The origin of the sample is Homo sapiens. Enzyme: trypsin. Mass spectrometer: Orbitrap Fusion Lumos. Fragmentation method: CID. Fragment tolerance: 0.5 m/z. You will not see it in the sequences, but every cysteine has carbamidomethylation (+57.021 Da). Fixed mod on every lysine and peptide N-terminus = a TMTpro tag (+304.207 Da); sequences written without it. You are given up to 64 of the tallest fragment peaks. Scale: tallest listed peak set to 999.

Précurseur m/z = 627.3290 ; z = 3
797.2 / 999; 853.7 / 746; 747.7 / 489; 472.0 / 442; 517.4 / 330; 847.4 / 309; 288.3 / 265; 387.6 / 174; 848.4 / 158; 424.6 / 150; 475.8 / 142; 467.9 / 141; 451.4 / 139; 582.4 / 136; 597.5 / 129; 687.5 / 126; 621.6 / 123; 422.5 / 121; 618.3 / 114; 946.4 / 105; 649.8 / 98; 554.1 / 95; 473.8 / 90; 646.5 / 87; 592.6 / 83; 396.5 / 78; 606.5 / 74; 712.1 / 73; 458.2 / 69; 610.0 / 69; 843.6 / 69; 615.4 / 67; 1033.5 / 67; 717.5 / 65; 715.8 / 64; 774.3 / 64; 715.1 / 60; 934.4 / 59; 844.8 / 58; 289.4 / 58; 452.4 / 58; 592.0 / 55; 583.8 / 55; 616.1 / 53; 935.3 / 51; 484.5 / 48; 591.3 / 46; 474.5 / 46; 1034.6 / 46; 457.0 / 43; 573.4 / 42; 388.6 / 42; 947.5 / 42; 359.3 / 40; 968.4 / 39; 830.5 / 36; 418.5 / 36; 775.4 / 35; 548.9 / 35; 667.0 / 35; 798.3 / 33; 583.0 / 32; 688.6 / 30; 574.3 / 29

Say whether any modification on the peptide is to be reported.
None.

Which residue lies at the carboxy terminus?
It is arginine (R).

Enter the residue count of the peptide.
14 residues in total.

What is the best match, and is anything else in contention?
IVEAGCVCNDAVIR (very high)

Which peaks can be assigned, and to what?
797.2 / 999 b(12)²⁺; 853.7 / 746 b(13)²⁺; 747.7 / 489 b(11)²⁺; 472.0 / 442 ?; 517.4 / 330 b(2) or b(7)²⁺; 847.4 / 309 y(7); 288.3 / 265 y(2); 387.6 / 174 ?; 848.4 / 158 y(7)+i; 424.6 / 150 y(7)²⁺; 475.8 / 142 ?; 467.9 / 141 b(6)²⁺; 451.4 / 139 ?; 582.4 / 136 y(10)²⁺; 597.5 / 129 b(8)²⁺; 687.5 / 126 y(6); 621.6 / 123 parent-H2O³⁺; 422.5 / 121 ?; 618.3 / 114 y(11)²⁺; 946.4 / 105 y(8); 649.8 / 98 ?; 554.1 / 95 y(9)²⁺; 473.8 / 90 y(8)²⁺; 646.5 / 87 b(3); 592.6 / 83 ?; 396.5 / 78 ?; 606.5 / 74 ?; 712.1 / 73 ?; 458.2 / 69 ?; 610.0 / 69 ?; 843.6 / 69 ?; 615.4 / 67 ?; 1033.5 / 67 ?; 717.5 / 65 b(4); 715.8 / 64 ?; 774.3 / 64 ?; 715.1 / 60 ?; 934.4 / 59 ?; 844.8 / 58 ?; 289.4 / 58 ?; 452.4 / 58 ?; 592.0 / 55 ?; 583.8 / 55 ?; 616.1 / 53 ?; 935.3 / 51 ?; 484.5 / 48 ?; 591.3 / 46 ?; 474.5 / 46 ?; 1034.6 / 46 ?; 457.0 / 43 ?; 573.4 / 42 y(5); 388.6 / 42 ?; 947.5 / 42 y(8)+i; 359.3 / 40 ?; 968.4 / 39 ?; 830.5 / 36 y(7)-NH3; 418.5 / 36 b(1); 775.4 / 35 ?; 548.9 / 35 ?; 667.0 / 35 ?; 798.3 / 33 ?; 583.0 / 32 ?; 688.6 / 30 y(6)+i; 574.3 / 29 ?

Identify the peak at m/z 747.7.
The m/z 747.7 peak is b(11)²⁺, meaning the first 11 residues (IVEAGCVCNDA), charge 2+.

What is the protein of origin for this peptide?
Calcium-transporting ATPase type 2C member 1 (ATP2C1, P98194), residues 404 to 417.